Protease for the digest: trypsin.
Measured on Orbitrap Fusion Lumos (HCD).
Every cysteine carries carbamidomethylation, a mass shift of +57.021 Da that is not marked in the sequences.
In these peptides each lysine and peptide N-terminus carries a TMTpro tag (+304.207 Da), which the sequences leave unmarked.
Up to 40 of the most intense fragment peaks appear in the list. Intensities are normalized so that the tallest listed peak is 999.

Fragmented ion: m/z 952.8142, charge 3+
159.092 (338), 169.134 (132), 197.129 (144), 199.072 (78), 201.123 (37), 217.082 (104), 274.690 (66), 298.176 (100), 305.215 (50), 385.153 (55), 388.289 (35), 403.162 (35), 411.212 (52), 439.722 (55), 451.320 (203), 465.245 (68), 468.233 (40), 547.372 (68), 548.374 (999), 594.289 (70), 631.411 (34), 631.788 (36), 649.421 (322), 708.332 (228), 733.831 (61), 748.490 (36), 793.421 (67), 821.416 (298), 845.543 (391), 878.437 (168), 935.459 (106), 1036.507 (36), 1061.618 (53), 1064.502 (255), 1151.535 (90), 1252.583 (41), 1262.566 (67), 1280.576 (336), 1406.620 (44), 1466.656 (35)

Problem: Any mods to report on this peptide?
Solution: Modifications to report: none.

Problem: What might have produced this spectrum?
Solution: CENLGGESEWSEISEPVTPK
Probability: 0.99

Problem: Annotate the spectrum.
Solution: 159.092 imm(W), 169.134 int PV-CO, 197.129 int PV, 199.072 int ES-H2O, 201.123 int IS, 217.082 int ES, 274.690 y2++, 298.176 int PVT, 305.215 tag ion, 385.153 int SEW-H2O, 403.162 int SEW, 451.320 y1, 465.245 b1, 548.374 y2, 594.289 b2, 631.411 y3-H2O, 649.421 y3, 708.332 b3, 748.490 y4, 793.421 a4, 821.416 b4, 845.543 y5, 878.437 b5, 935.459 b6, 1036.507 a7, 1061.618 y7, 1064.502 b7, 1151.535 b8, 1252.583 a9, 1262.566 b9-H2O, 1280.576 b9, 1466.656 b10

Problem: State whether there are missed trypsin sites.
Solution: Missed sites: 0.

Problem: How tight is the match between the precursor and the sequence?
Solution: The theoretical value, m/z 952.8121, yields a relative error of +2.2 ppm.

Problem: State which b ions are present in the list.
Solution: b1, b2, b3, b4, b5, b6, b7, b8, b9 and b10.